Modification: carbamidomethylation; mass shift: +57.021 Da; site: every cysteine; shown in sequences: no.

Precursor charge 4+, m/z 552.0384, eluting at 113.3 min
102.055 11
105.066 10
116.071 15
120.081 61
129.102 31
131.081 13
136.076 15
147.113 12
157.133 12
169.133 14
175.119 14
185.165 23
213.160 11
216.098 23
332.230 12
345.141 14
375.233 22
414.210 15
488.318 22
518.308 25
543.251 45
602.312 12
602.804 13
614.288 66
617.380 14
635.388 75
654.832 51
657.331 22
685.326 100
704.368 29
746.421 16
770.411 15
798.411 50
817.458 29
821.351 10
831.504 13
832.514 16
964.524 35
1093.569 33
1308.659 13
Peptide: RQEEAALVSQEFAEVWGKK
Confidence: 0.99
Molecular formula: C98H153N27O31; Theoretical neutral mass: 2204.1226 Da; Mass error: +0.9 ppm; Matched intensity: 76%; Cleavages seen: 14 of 18; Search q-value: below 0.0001; Source protein: Angiotensin-converting enzyme (Ace, P09470)
Marked peaks:
102.055  E immonium
120.081  F immonium
129.102  y1-H2O
147.113  y1
185.165  int LV-CO
213.160  int LV
216.098  int SQ
332.230  y3
345.141  int SQE
414.210  b3
518.308  y4
543.251  b4
602.312  y10-H2O²⁺
602.804  y10-NH3²⁺
614.288  b5
617.380  y5
654.832  y11²⁺
657.331  a6
685.326  b6
704.368  y12²⁺
746.421  y6
770.411  a7
798.411  b7
817.458  y7
964.524  y8
1093.569  y9
1308.659  y11
Looks chimeric with: M[+15.9949]EGKPFDPVFILSR (3+, m/z 551.29): y1 175.119, y3 375.233, y4 488.318, y5 635.388, b7 821.351, y7 831.504

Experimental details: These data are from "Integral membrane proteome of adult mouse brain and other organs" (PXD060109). This one is from Mus musculus. Recorded for this sample: genotype: wild type; material: lung; extract: integral membrane fraction (carbonate-extracted); time: adult. The digest was prepared with trypsin.